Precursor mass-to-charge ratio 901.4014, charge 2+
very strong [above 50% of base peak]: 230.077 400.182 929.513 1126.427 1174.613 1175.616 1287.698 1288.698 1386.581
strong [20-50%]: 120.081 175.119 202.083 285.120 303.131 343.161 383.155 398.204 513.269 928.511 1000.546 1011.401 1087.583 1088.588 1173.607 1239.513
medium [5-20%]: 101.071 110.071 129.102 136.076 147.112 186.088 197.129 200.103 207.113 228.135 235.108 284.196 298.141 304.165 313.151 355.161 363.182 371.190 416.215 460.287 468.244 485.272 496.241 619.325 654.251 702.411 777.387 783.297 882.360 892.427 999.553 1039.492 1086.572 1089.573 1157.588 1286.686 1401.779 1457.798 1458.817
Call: SNTLFIDEVEC(cam)MGMR (prob. 99%)
Modifications: carbamidomethylation on C11 | Elemental formula: C74H120N20O26S3 | Calculated monoisotopic mass: 1800.7845 Da | Intensity explained: 27% | Cleavages seen: 11 of 14 | Observed mass: 1800.788 Da | Stretches of unproven order: S1-N2, C11-M12, G13-M14
Matched peaks: 175.119 y1; 363.182 y3; 654.251 y5; 783.297 y6; 882.360 y7; 1011.401 y8; 1126.427 y9; 1239.513 y10; 1386.581 y11; 202.083 b2; 303.131 b3; 416.215 b4; 285.120 b3-H2O; 398.204 b4-H2O; 120.081 imm(F)

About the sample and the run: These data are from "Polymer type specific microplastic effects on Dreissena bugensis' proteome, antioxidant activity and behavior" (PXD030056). Material from Dreissena rostriformis bugensis was analysed. Recorded for this sample: material: digestive gland. Peptides were generated by digestion with trypsin. The mass spectrometer used for acquisition was Q Exactive HF-X.